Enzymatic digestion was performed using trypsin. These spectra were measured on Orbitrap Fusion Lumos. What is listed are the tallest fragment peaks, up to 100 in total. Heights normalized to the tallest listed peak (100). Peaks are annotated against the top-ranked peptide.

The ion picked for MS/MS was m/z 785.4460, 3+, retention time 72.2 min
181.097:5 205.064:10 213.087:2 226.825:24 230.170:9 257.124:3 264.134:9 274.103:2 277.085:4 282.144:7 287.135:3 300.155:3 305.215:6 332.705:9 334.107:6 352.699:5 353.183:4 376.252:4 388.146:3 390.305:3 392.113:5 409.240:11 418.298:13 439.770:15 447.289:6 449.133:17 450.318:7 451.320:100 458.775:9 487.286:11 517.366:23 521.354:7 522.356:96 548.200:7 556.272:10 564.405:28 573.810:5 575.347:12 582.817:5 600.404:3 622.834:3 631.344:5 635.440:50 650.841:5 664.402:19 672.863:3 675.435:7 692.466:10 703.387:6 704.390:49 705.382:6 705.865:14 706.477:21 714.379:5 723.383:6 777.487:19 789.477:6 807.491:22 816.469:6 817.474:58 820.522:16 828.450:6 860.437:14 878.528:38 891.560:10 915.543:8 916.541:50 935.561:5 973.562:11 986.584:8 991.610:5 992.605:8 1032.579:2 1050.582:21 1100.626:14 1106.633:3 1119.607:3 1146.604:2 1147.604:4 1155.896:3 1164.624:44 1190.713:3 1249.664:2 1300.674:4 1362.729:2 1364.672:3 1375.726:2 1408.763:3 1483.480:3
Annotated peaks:
mz,ion
451.32,y1 +K[TMTpro]
522.36,y2 +A
635.44,y3 +I
706.48,y4 +A
820.52,y5 +N
891.56,y6 +A
992.61,y7 +T
1190.71,y9 +PT
418.30,b1 +[TMTpro]-L
517.37,b2 +V
664.40,b3 +M[Oxidation]
777.49,b4 +L
878.53,b5 +T
935.56,b6 +G
1050.58,b7 +D
1164.62,b8 +N
1362.73,b10 +PT
600.40,b3-CH4SO
986.58,b7-CH4SO
1032.58,b7-H2O
1100.63,b8-CH4SO
1146.60,b8-H2O
1147.60,b8-NH3
390.31,a1
257.12,internal ANA
274.10,internal TGD
282.14,internal PTT-H2O
287.14,internal TAN
300.16,internal PTT
388.15,internal TGDN
556.27,internal PTTANA
305.22,whole tag
Peptide candidates: {"[TMTpro]-LVM[Oxidation]LTGDNPTTANAIAK[TMTpro]": 0.99}
PTMs: a TMTpro tag on the N-terminus, oxidation on M3 and a TMTpro tag on K17
Formula: C90[13C]14H178N22[15N]4O32S
Monoisotopic mass: 2353.3172 Da
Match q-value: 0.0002
Residues the ladder does not order: P9-T10
Probable co-eluting peptide: [TMTpro]-AAGAELVGM[Oxidation]EDLADQIK[TMTpro]/3 at m/z 785.76, with b2 447.29, y2 564.41, b4 575.35, y3 692.47, b5 704.39, y4 807.49, b6 817.47, b7 916.54, b8 973.56, y6 991.61, y7 1106.63, b11 1364.67